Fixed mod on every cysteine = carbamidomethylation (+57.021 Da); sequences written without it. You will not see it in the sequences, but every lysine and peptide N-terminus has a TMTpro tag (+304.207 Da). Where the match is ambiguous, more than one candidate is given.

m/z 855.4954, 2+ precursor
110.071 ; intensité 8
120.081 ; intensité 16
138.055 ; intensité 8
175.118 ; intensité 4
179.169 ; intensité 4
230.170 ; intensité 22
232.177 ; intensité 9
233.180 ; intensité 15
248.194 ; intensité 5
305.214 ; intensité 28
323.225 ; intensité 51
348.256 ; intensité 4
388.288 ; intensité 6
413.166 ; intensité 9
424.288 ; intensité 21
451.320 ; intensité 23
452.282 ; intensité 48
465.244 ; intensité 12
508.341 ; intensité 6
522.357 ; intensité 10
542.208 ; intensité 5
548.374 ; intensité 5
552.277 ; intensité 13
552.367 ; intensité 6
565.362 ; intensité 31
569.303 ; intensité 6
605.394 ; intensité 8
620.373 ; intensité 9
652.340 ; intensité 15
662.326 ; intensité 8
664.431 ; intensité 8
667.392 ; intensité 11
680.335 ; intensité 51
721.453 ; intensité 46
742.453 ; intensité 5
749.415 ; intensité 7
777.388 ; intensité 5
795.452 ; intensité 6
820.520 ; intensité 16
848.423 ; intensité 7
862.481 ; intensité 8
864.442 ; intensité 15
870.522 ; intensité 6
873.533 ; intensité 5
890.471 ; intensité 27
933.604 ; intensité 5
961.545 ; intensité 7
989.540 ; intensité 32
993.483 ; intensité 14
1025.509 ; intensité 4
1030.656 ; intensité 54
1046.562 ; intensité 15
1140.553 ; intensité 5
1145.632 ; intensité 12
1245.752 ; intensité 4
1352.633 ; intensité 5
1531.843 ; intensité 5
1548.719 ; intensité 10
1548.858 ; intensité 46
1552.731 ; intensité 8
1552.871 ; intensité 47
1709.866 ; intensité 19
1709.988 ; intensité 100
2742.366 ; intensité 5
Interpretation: CSQPLVGVGGK (confidence 99%)
Precursor mass error: -1.7 ppm
Bond coverage: 10 of 10
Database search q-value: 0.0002
Protein: Myotubularin (Mtm1, Q6AXQ4)
Organism: Rattus norvegicus
Residues the ladder does not order: none
What each peak is: prec (1709.99), y(8) (1030.66), b(3) (680.34), y(5) (721.45), b(6) (989.54), y(3) (565.36), whole tag (305.21), b(5) (890.47), y(1) (451.32), y(6) (820.52), a(3) (652.34), b(7) (1046.56), b(2) (552.28), b(1) (465.24), b(8) (1145.63), a(5) (862.48), y(4) (664.43), b(3)-H2O (662.33), a(6) (961.55), y(2) (508.34), y(7) (933.60), b(4) (777.39), y(10) (1245.75)

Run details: The sample is from Rattus norvegicus. Sample conditions: material: hippocampus; time: aged (70 weeks old at start); tmt mix: ethanol gavage and water gavage rats; fraction: 10. The peptides come from proteins digested with trypsin. Acquired on Q Exactive HF.